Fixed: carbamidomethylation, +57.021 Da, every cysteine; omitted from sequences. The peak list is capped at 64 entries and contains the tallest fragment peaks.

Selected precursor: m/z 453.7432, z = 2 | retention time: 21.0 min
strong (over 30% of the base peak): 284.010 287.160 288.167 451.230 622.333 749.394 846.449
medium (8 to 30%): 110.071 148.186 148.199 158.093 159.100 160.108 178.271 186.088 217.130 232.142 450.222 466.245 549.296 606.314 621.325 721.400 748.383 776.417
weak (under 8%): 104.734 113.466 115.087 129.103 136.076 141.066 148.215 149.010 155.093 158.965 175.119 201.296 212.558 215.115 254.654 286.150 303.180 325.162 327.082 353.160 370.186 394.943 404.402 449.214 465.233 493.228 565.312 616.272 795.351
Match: NAVGVYAGR, probability 0.99
Modifications: none
Calculated mass: 905.4719 Da
Mass error: -0.1 ppm
Explained intensity: 65%
Cleavages seen: 8 of 8
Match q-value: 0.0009
From protein: Melanoma-associated antigen C2 (MAGEC2, Q9UBF1)
Residues: 254-262
Measured neutral mass: 905.472 Da
Residues the ladder does not order: none
Explained peaks: immonium Y at 136.076 | a2 at 158.093 | z1 at 159.100 | y1 at 175.119 | b2 at 186.088 | y2-NH3 at 215.115 | z2+H at 217.130 | y2 at 232.142 | y3-NH3 at 286.150 | z3 at 287.160 | z3+H at 288.167 | y3 at 303.180 | y4-NH3 at 449.214 | z4 at 450.222 | z4+H at 451.230 | y4 at 466.245 | z5 at 549.296 | y5 at 565.312 | z6 at 606.314 | y6 at 622.333 | y7 at 721.400 | c8-H at 748.383 | c8 at 749.394 | z8 at 776.417

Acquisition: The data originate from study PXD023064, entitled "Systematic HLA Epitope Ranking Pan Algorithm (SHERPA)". Organism: Homo sapiens. Peptides analyzed as is, no protease digest. Acquisition details: instrument Orbitrap Fusion Lumos, fragmentation EThcD.